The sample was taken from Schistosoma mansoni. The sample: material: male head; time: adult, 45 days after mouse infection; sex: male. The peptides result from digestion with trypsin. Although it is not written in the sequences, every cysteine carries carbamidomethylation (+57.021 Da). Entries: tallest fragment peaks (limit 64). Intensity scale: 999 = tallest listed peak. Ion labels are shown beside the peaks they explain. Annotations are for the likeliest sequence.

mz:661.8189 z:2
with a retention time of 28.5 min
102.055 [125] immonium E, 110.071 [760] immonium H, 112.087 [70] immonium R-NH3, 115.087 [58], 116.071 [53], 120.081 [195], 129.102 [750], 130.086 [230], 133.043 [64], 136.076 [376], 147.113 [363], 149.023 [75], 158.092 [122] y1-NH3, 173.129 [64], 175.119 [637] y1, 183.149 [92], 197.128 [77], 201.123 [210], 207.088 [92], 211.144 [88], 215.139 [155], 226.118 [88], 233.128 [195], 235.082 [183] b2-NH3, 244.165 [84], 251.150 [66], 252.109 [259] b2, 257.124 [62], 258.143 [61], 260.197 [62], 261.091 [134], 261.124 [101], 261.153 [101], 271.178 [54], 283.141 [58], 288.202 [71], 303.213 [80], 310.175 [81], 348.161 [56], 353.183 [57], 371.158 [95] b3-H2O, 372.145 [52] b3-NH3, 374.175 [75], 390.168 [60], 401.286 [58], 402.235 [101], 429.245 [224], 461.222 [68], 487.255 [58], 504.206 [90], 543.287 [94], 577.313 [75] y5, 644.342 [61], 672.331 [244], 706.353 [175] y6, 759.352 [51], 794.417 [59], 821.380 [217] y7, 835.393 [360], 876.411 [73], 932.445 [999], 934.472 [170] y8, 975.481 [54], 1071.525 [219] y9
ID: HNHLDEGMITR [98%]
Modifications: none | Chemical formula: C54H87N19O18S | Monoisotopic mass: 1321.6197 Da | Error: +2.7 ppm | Matched intensity: 31% | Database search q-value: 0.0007 | Order not fixed by the main ion series: H1-N2, G7-T10